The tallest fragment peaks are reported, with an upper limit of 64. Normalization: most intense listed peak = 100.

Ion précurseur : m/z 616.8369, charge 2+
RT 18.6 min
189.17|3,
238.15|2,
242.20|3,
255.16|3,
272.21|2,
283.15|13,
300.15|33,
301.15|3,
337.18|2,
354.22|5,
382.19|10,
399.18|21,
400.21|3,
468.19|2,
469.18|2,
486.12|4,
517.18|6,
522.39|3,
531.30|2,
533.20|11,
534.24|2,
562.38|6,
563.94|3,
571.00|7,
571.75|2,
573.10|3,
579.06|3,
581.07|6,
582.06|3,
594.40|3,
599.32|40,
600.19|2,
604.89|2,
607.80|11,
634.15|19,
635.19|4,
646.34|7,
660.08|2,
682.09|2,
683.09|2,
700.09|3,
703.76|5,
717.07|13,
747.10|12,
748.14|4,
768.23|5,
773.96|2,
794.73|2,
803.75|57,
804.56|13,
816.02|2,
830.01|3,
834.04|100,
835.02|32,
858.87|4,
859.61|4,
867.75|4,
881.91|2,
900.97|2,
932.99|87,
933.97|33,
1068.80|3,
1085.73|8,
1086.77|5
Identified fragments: y7+ = 834.04, b5+ = 599.32, b2+ = 300.15, y7+ 13C = 835.02, b3+ = 399.18, y5+ = 634.15, b2-NH3+ = 283.15, y6+ = 747.10, y4+ = 533.20, parent-H2O++ = 607.80, b3-NH3+ = 382.19, y5+ 13C = 635.19, b4+ = 486.12, y6+ 13C = 748.14, b3+ 13C = 400.21, b4-NH3+ = 469.18, y4+ 13C = 534.24, y9++ = 531.30, b4-H2O+ = 468.19, b5+ 13C = 600.19
Proposed peptide: (cam)-NQVSLTC(pam)LVK
Probability: 0.85
Could also be: something else (0.15)
PTMs: carbamidomethylation on the N-terminus and propionamide on C7
Molecular formula: C52H93N15O17S
Precursor error: -0.2 ppm
Share of listed intensity explained: 49%
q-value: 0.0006
Precursor neutral mass: 1231.659 Da
Stretches of unproven order: C7-K10

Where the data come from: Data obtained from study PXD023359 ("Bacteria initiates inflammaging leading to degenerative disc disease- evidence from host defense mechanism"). Sample organism: Homo sapiens. Sample conditions: clinical group: normal disc. Proteolysis: trypsin. Setup: LTQ Orbitrap Velos, CID. Expect fragment mass errors of up to 0.5 m/z.